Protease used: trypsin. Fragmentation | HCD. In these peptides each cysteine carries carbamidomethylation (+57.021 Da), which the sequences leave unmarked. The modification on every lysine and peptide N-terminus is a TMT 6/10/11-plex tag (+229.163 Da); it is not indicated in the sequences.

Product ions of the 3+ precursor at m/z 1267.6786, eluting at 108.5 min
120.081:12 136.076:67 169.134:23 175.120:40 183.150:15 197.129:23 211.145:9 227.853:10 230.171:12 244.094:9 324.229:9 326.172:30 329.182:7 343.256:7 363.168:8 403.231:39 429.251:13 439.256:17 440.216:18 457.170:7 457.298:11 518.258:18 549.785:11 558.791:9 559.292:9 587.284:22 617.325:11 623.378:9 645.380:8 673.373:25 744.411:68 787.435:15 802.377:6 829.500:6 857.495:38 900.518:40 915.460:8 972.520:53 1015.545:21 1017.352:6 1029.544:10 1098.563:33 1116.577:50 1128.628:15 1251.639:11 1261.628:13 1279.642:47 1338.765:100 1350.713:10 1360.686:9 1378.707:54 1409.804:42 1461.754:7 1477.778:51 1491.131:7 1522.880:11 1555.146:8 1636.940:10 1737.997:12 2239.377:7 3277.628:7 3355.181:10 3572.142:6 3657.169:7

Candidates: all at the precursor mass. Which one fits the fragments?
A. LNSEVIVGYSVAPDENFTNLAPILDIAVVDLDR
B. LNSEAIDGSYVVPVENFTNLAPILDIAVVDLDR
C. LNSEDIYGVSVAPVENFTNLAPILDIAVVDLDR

Option B.

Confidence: secure, 99%
Peak annotations:
m/z 1338.765: y12
m/z 744.411: b5
m/z 136.076: Imm-Y
m/z 1378.707: b11
m/z 972.520: b7
m/z 1477.778: b12
m/z 1116.577: b9
m/z 1279.642: b10
m/z 1409.804: y13
m/z 175.120: y1
m/z 900.518: y8
m/z 403.231: y3
m/z 857.495: b6
m/z 1098.563: b9-18
m/z 326.172: internal-PVE
m/z 673.373: b4
m/z 197.129: internal-VP
m/z 169.134: internal-VP-28
m/z 587.284: internal-PVENF
m/z 1015.545: y9
m/z 440.216: internal-PVEN
m/z 518.258: y4
m/z 439.256: internal-PILD
m/z 787.435: y7
m/z 183.150: internal-PI-28
m/z 1128.628: y10
m/z 1261.628: b10-18
m/z 120.081: Imm-F
m/z 230.171: intact tag
m/z 1251.639: a10
m/z 617.325: y5
m/z 457.298: b2
m/z 1522.880: y14
m/z 1636.940: y15
m/z 1029.544: b8
m/z 1350.713: a11
m/z 1360.686: b11-18
m/z 211.145: internal-PI
m/z 244.094: internal-EN
m/z 623.378: internal-PILDIA
m/z 324.229: internal-PIL
m/z 363.168: internal-NFT
m/z 645.380: a4
m/z 329.182: internal-TNL
m/z 343.256: b1
m/z 829.500: a6